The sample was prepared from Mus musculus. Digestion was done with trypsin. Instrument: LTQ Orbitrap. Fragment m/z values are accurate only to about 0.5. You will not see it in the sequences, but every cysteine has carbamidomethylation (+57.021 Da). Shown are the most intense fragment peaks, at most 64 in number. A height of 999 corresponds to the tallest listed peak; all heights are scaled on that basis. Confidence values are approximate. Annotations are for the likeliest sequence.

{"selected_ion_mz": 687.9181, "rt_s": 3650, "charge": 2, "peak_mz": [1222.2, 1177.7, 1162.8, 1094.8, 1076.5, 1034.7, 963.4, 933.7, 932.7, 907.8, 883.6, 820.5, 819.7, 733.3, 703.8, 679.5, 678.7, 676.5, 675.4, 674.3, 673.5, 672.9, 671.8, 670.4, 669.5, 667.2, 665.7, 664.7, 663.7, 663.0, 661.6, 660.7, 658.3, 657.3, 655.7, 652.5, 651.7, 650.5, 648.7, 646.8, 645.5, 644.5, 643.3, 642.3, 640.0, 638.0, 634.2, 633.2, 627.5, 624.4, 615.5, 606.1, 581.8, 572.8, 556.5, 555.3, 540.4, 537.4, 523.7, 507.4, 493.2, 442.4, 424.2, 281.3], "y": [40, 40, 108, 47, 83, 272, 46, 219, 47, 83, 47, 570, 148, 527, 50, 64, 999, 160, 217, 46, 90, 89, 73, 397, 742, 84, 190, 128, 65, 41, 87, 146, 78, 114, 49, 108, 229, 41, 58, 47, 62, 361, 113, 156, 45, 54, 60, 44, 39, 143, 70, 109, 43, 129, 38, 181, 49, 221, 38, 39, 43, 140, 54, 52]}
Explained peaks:
281.3 → y2
424.2 → b5-H2O
442.4 → b5
507.4 → y4
537.4 → b6-H2O
555.3 → b6
556.5 → b6 isotope
624.4 → b7-H2O
642.3 → b7
678.7 → precursor-H2O++
733.3 → y6
820.5 → y7
933.7 → y8
1034.7 → y9
1094.8 → b11
1162.8 → y11
Proposed sequence: VLGATLSPELIQK[+6.0201]
Assignment confidence: 0.99
Competing matches: none found
Modifications: a heavy SILAC label on K13
Chemical formula: C56[13C]6H109N15O19
Monoisotopic mass: 1373.8225 Da
Precursor error: -0.7 ppm
Share of listed intensity explained: 42%
Bonds covered: 7 of 12
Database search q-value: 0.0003
Protein: Puromycin-sensitive aminopeptidase (Npepps, Q11011)
Protein positions: 783-795
Taxon: Mus musculus
Stretches of unproven order: V1-L2, G3-A4, P8-E9, Q12-K13